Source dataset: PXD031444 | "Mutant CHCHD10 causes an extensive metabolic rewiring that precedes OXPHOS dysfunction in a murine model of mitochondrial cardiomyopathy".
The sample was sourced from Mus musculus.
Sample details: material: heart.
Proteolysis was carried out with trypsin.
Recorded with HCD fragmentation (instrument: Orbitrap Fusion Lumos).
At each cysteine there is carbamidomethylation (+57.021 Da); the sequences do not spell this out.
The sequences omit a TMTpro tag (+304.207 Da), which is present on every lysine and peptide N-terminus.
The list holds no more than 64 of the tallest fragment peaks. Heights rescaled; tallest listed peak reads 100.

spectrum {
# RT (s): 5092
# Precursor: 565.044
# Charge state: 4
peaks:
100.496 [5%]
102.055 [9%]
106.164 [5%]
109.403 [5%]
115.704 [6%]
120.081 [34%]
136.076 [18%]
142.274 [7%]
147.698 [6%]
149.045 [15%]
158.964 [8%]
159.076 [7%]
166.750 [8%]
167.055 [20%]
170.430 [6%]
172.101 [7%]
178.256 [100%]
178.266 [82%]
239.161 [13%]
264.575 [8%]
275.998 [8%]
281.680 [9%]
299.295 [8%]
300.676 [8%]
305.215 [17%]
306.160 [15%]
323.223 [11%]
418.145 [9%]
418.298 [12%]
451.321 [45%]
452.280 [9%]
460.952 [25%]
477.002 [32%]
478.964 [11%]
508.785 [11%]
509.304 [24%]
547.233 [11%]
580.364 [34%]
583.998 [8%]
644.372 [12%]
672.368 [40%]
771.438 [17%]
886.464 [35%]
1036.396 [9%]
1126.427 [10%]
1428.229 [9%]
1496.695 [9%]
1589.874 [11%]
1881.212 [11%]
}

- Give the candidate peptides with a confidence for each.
  FGYVDFESAEDLEK (prob. 0.99)

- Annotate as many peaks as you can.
  451.321 y1
580.364 y2
452.280 b1
509.304 b2
672.368 b3
771.438 b4
886.464 b5
281.680 y2-H2O++
644.372 a3
102.055 Imm-E
120.081 Imm-F
136.076 Imm-Y
305.215 cleaved tag